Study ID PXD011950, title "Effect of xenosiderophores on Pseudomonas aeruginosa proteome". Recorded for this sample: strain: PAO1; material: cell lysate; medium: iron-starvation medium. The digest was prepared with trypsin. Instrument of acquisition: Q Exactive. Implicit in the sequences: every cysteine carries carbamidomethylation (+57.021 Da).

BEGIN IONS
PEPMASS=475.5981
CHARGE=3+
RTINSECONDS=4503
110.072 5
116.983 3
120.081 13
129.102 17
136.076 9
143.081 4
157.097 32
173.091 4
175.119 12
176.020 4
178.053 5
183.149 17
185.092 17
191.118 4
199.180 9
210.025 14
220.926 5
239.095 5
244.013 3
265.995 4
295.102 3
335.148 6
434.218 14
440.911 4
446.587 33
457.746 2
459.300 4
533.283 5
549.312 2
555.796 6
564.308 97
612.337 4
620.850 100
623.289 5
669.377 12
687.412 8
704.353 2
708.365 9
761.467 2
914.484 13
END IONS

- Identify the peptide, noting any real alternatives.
  SPIGRPLGNVVCR, probability 99%

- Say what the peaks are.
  {"175.119": "y1", "335.148": "y2", "434.218": "y3", "533.283": "y4", "704.353": "y6", "914.484": "y8", "457.746": "y8²⁺", "564.308": "y10²⁺", "620.850": "y11²⁺", "669.377": "y12²⁺", "446.587": "y12³⁺", "185.092": "b2", "555.796": "y10-NH3²⁺", "612.337": "y11-NH3²⁺", "157.097": "a2"}